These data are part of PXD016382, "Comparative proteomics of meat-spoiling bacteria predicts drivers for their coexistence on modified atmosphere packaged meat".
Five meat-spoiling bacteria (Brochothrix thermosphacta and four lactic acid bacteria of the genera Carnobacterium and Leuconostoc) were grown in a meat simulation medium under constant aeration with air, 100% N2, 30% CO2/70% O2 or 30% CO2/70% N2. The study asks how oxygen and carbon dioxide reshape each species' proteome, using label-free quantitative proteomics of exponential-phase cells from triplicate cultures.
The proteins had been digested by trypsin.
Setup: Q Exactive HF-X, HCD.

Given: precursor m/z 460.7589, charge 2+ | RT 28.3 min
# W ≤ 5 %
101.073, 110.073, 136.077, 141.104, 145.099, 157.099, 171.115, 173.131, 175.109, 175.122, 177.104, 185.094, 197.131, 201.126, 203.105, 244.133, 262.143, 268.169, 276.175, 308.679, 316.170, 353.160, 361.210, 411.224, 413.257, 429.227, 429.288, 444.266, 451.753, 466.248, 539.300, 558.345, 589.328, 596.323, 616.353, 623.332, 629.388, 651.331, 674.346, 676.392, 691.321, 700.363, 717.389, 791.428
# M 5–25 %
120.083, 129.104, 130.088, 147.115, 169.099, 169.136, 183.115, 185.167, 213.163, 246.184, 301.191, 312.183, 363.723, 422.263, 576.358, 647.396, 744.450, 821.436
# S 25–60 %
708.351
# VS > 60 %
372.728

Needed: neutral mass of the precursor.
In daltons, 919.503, from (m/z − 1.00728) × 2.

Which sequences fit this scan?
VLGGQYQR
How sure: 99%

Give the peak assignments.
immonium Q at 101.07, immonium Y at 136.08, y1 at 175.12, a2 at 185.17, b2 at 213.16, y7++ at 411.22, precursor-H2O++ at 451.75, y3 at 466.25, y5 at 651.33, y6-NH3 at 691.32, y6 at 708.35, y7 at 821.44

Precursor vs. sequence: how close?
With a calculated m/z of 460.7511, the error comes to +17.0 ppm.

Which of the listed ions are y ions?
y1, y3, y5, y6 and y7.